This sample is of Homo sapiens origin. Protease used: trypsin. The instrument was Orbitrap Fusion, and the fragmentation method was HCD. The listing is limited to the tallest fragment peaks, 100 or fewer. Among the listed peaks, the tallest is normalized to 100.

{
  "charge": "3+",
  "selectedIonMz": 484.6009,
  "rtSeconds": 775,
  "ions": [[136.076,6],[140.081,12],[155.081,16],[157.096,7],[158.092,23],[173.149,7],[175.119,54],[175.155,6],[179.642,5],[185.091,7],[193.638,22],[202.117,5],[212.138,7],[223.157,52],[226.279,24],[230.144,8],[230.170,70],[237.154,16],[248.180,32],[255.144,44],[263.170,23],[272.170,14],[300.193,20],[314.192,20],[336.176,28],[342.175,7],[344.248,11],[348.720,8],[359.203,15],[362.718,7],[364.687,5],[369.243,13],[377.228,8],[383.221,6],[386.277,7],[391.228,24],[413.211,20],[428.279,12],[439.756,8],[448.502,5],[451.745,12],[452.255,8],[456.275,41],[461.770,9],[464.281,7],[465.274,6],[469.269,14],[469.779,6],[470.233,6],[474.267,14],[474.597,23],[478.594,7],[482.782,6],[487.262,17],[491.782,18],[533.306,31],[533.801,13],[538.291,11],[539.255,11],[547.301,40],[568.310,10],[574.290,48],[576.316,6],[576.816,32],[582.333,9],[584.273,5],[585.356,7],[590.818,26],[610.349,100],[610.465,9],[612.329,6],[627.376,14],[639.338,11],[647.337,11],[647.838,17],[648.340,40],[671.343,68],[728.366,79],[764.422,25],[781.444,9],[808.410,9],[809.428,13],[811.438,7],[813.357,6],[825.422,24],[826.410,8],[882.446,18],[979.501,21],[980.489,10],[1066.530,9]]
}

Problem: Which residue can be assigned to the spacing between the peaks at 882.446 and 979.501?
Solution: The two peaks differ by 97.055; this matches proline (P), residue mass 97.053.

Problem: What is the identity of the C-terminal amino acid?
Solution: Arginine, i.e. R.

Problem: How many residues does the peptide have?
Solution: Peptide length = 12 residues.

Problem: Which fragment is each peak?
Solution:
- y1, 175.119
- y2, 272.170
- y3, 359.203
- y4, 487.262
- y5, 574.290
- y6, 671.343
- y6++, 336.176
- y7, 728.366
- y7++, 364.687
- y8, 825.422
- y8++, 413.211
- y9, 882.446
- y10, 979.501
- y11, 1066.530
- b1, 386.277
- b1++, 193.638
- b2++, 237.154
- b4, 627.376
- b4++, 314.192
- b5++, 362.718
- b6, 781.444
- b6++, 391.228
- b7++, 439.756
- b9++, 547.301
- b10++, 590.818
- b11++, 639.338
- y1-NH3, 158.092
- y2-NH3, 255.144
- y3-NH3, 342.175
- y4-NH3, 470.233
- y8-NH3, 808.410
- b2-NH3, 456.275
- b4-NH3, 610.349
- b6-NH3, 764.422
- b8-H2O++, 474.267
- b9-H2O++, 538.291
- p-H2O+++, 478.594
- internal PG, 155.081
- internal SP-CO, 157.096
- internal SP, 185.091
- intact tag, 230.170

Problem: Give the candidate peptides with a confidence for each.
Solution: (+229.16)-RSPGPGPSQSPR
Probability: 0.99